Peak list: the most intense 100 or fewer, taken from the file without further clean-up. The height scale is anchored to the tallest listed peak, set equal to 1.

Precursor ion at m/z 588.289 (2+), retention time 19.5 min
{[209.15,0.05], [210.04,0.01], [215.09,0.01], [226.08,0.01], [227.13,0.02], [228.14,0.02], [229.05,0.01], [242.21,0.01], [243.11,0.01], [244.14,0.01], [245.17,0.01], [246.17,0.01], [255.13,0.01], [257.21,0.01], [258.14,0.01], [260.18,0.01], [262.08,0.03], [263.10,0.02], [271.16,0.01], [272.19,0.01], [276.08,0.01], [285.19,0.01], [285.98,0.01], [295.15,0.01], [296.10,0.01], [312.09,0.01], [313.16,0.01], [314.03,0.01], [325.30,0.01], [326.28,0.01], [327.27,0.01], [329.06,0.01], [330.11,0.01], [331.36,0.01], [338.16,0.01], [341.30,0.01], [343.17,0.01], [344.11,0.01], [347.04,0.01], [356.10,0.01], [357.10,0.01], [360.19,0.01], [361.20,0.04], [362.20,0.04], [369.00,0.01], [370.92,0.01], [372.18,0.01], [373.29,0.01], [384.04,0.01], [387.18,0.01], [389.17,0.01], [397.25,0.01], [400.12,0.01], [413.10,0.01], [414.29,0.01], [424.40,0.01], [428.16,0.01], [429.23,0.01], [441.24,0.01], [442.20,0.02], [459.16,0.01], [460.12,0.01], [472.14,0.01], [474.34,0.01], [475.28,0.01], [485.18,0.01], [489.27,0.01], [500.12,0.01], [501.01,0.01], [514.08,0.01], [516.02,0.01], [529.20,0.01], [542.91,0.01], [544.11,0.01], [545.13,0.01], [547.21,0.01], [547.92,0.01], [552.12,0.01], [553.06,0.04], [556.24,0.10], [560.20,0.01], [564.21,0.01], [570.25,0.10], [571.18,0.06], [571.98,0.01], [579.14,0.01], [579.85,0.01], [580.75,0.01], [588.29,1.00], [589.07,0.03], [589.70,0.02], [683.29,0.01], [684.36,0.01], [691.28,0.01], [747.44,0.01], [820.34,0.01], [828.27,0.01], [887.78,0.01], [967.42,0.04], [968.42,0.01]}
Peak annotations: y(2)+ (260.18), y(3)+ (361.20), y(6)+ (691.28), y(7)+ (820.34), y(8)+ (967.42), y(9)++ (553.06), b(2)+ (209.15), b(3)+ (356.10), b(4)+ (485.18), y(2)-NH3+ (243.11), y(3)-H2O+ (343.17), b(3)-H2O+ (338.16), b(3)+ M+1 (357.10), y(8)+ M+1 (968.42)
Potential peptides:
#1 AHFESNETIK - 99%
PTMs: none
Theoretical neutral mass: 1174.5619 Da
Matched intensity: 11%
Bond coverage: 6 of 9
Protein match: Stage II sporulation protein E (spoIIE, P37475)
Observed mass: 1174.563 Da
Residues the ladder does not order: S5-E7, I9-K10

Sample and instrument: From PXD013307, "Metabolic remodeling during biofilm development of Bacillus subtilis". Organism of origin: Bacillus subtilis subsp. subtilis NCIB 3610 = ATCC 6051 = DSM 10. The sample: strain: NCIB 3610; material: pellicle biofilm cells; time: 32 h. Protease used: trypsin. Fragmentation | HCD. Fragments were measured at unit resolution, so match them within 0.5 m/z.